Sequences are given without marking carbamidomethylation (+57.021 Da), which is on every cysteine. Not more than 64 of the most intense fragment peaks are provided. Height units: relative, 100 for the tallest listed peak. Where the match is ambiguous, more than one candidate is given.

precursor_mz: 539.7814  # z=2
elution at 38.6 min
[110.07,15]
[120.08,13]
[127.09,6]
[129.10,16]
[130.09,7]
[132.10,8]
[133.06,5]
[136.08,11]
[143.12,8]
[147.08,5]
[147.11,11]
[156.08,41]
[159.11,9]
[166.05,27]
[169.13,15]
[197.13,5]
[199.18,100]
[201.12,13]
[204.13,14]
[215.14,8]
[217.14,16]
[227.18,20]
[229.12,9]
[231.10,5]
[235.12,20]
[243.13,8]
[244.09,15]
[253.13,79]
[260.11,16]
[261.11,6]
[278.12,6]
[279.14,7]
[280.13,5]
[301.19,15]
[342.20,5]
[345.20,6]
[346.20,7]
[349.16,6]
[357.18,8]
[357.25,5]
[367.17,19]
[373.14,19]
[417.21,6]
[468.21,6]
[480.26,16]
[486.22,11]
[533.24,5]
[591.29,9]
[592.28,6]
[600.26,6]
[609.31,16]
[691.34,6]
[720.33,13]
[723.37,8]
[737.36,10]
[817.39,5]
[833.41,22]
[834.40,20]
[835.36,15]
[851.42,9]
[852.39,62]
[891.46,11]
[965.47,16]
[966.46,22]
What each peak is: 199.18: a2, 253.13: y2, 852.39: y7, 156.08: y1, 227.18: b2, 235.12: y2-H2O, 373.14: internal DQE, 367.17: y3, 480.26: y4, 965.47: y8, 609.31: y5, 835.36: y7-NH3, 244.09: internal DQ, 110.07: imm(H), 201.12: internal ID-CO, 720.33: y6-NH3, 486.22: internal IDQE, 737.36: y6, 229.12: internal ID, 591.29: y5-H2O, 215.14: internal EI-CO, 243.13: internal EI, 357.18: internal IDQ, 592.28: y5-NH3, 349.16: y3-H2O, 342.20: b3
Suggested sequence: IIDQEINPH
Estimated confidence: very high
Molecular formula: C47H75N13O16 | Calculated mass: 1077.5455 Da | Mass error: +2.6 ppm | Bond coverage: 8 of 8 | Organism: Danio rerio | Measured neutral mass: 1077.548 Da | Peptide ends: one end was not made by the enzyme | Order not shown by the fragments: none

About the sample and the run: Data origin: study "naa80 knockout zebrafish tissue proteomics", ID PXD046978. Material from Danio rerio was analysed. Sample details: material: gut; genotype: wild type. Proteins were cut into peptides with trypsin. Instrument: Orbitrap Exploris 480, HCD.